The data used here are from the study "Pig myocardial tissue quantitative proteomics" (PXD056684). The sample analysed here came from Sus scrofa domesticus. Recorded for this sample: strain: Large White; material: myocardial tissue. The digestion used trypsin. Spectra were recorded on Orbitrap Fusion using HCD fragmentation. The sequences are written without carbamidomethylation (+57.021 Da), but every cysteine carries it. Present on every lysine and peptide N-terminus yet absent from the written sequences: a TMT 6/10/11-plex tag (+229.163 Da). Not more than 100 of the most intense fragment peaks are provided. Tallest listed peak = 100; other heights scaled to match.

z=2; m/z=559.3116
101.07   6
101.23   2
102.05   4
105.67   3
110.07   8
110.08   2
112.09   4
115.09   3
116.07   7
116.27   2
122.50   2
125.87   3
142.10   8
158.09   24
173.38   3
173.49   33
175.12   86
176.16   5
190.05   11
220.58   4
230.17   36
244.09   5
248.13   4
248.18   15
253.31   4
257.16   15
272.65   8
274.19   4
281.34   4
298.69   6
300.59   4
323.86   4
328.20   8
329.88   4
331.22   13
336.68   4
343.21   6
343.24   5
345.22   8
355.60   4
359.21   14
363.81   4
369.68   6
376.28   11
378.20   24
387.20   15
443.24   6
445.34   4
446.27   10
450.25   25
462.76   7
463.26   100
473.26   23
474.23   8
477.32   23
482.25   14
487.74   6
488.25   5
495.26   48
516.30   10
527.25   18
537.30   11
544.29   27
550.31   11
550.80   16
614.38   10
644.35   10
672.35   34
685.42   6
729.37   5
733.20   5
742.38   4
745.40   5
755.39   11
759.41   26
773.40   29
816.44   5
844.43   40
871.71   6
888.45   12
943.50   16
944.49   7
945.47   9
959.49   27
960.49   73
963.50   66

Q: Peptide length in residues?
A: The peptide has 8 residues.

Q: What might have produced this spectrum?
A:
1. ENAQTAVR (prob. 0.99)

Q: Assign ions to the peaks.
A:
| m/z | ion |
|---|---|
| 101.07 | immonium Q |
| 102.05 | immonium E |
| 112.09 | immonium R-NH3 |
| 158.09 | y1-NH3 |
| 175.12 | y1 |
| 230.17 | intact tag |
| 257.16 | y2-NH3 |
| 274.19 | y2 |
| 328.20 | y3-NH3 |
| 331.22 | a1 |
| 345.22 | y3 |
| 359.21 | b1 |
| 446.27 | y4 |
| 473.26 | b2 |
| 516.30 | a3 |
| 544.29 | b3 |
| 550.31 | parent-H2O^2 |
| 550.80 | parent-NH3^2 |
| 644.35 | a4 |
| 672.35 | b4 |
| 742.38 | y7-NH3 |
| 745.40 | a5 |
| 755.39 | b5-H2O |
| 759.41 | y7 |
| 773.40 | b5 |
| 816.44 | a6 |
| 844.43 | b6 |
| 943.50 | b7 |